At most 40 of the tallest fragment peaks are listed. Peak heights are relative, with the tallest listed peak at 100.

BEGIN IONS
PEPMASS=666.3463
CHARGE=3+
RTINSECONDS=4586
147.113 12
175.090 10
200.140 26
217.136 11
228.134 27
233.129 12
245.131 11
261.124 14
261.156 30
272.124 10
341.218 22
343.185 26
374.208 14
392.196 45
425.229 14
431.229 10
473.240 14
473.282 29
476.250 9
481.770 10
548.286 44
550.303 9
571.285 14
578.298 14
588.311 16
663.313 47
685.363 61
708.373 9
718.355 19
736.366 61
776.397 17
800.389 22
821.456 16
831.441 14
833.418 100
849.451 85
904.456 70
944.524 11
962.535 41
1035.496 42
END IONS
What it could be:
  PYLGFSALLMAGLDGVMNK (secure)
Elemental formula: C91H145N21O25S2 | Precursor mass error: +0.4 ppm | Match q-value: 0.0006 | Protein match: Glutamine synthetase (glnA1, Q0K990) | Precursor neutral mass: 1996.017 Da | Peptide ends: one end was not made by the enzyme
Interpreted peaks:
  833.42 y8
  849.45 b8
  904.46 y9
  736.37 b7
  663.31 y6
  392.20 y3
  548.29 y5
  1035.50 y10
  962.54 b9
  261.16 y2
  718.36 b7-18
  776.40 y7
  821.46 a8
  578.30 b5
  831.44 b8-18
  261.12 b2
  374.21 b3
  233.13 a2
  147.11 y1
  245.13 int LM
  944.52 b9-18
  217.14 int LM-28
  431.23 b4
  272.12 int DGV
  550.30 a5
  708.37 a7

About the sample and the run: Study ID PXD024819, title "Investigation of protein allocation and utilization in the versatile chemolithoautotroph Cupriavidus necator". The sample originates from Cupriavidus necator H16. The digest was prepared with trypsin. Fragmentation was carried out by HCD, with Q Exactive HF as the instrument.